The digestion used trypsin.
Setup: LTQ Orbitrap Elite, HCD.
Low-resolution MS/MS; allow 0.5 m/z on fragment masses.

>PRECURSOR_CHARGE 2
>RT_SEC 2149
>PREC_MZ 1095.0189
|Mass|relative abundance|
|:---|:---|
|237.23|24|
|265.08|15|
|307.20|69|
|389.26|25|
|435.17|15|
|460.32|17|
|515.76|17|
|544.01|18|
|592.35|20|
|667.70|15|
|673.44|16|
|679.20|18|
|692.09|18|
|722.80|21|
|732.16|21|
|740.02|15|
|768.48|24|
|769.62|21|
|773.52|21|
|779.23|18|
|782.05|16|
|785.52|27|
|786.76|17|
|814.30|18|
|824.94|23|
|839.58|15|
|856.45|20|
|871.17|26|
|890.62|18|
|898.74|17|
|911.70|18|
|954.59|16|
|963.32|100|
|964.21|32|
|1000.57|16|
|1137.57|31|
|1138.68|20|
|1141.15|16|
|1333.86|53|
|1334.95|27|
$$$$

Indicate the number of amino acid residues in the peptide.
Length: 21 residues.

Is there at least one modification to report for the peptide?
None.

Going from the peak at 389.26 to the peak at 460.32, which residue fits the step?
They sit 71.06 apart, and that matches alanine (A) (residue mass 71.04).

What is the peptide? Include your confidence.
1. TYPSMFEPVHGSAPDIAGQGK [almost certain]

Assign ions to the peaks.
963.32 [y19^2], 1333.86 [y14], 1137.57 [y12], 1334.95 [y14+i], 785.52 [y8], 871.17 [y17^2], 389.26 [y4], 237.23 [a2], 768.48 [y8-NH3], 732.16 [y15^2], 856.45 [b7 or y9], 1138.68 [y12+i], 460.32 [y5], 1000.57 [y11], 265.08 [b2], 667.70 [y14^2 or b12^2], 839.58 [y9-NH3]

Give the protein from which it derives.
3-IPM-DH (Ccel_2567, B8I6Q3, Ruminiclostridium cellulolyticum), residues 271 to 291.